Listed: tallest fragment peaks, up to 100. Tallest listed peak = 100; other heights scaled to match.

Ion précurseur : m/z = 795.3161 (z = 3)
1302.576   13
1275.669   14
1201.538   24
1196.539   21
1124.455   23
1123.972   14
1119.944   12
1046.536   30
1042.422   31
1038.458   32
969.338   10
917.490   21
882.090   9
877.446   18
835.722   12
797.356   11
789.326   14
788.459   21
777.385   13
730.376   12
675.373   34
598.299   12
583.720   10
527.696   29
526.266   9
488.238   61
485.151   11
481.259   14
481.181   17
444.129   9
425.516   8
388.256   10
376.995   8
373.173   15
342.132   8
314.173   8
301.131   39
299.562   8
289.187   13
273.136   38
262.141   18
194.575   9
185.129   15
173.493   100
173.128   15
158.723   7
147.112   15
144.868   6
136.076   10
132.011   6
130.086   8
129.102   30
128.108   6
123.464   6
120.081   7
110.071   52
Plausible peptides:
- HYC[Carboxymethyl]GKC[Carboxymethyl]C[Carboxymethyl]LTYC[Carboxymethyl]FNKPEDK (99%)
PTMs: carboxymethylation on C3, carboxymethylation on C6, carboxymethylation on C7 and carboxymethylation on C11
Theoretical neutral mass: 2382.9265 Da
Error: -0.0 ppm
Cleavages seen: 9 of 17
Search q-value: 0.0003
Stretches of unproven order: H1-Y2, C3-C7, T9-Y10, N13-K14, P15-E16
Explained peaks:
| m/z | ion |
|---|---|
| 110.07 | H immonium |
| 120.08 | F immonium |
| 129.10 | y1-H2O |
| 130.09 | y1-NH3 |
| 136.08 | Y immonium |
| 147.11 | y1 |
| 262.14 | y2 |
| 273.14 | a2 |
| 301.13 | b2 |
| 342.13 | int(PED) |
| 373.17 | y3-H2O |
| 485.15 | b7++ |
| 488.24 | y4 |
| 730.38 | y6 |
| 877.45 | y7 |
| 1038.46 | y8 |
| 1042.42 | y16++ |
| 1302.58 | y10 |

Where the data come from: The analysed material came from Homo sapiens. Sample conditions: material: immortalized podocytes, streptavidin pulldown; treatment: BioID bait Cdc42; genotype: wild type. Proteolysis: trypsin. Mass spectrometer: Orbitrap Fusion.